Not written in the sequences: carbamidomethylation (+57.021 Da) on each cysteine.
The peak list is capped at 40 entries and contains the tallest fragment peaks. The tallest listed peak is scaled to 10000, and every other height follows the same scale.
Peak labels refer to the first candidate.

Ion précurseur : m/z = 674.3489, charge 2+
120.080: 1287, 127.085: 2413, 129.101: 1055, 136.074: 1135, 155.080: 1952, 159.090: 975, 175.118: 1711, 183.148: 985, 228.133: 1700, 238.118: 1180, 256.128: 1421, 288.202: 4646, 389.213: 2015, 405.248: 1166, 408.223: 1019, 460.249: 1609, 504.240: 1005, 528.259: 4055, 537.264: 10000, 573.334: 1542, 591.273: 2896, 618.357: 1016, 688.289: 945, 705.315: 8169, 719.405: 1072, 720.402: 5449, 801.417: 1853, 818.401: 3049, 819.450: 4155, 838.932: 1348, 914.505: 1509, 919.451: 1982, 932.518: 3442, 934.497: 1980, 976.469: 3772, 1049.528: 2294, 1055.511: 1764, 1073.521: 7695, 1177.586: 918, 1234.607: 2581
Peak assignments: {"imm(F)": 120.08, "y1": 175.12, "b3": 228.13, "y2": 288.20, "y4": 460.25, "y5": 573.33, "y6": 720.40, "y8": 934.50, "y9": 1049.53, "y11": 1177.59, "y12": 1234.61}
Assignment: IGGADDVFIGDIR
Certainty: confident
Next best: nothing close
PTMs: none
Chemical formula: C59H94N16O20
Calculated monoisotopic mass: 1346.6830 Da
Precursor mass error: +0.2 ppm
Matched intensity: 26%
Cleavages seen: 10 of 12
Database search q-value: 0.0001
Residues whose order the peaks leave open: D6-V7, G10-D11

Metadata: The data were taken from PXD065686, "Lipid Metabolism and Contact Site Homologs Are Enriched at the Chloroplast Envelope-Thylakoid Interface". Taxon: Lathyrus oleraceus. Experimental condition: material: chloroplast membrane fraction; extract: sucrose gradient membrane fraction, in-gel tryptic digest. Protease used: trypsin. The data come from Orbitrap Eclipse.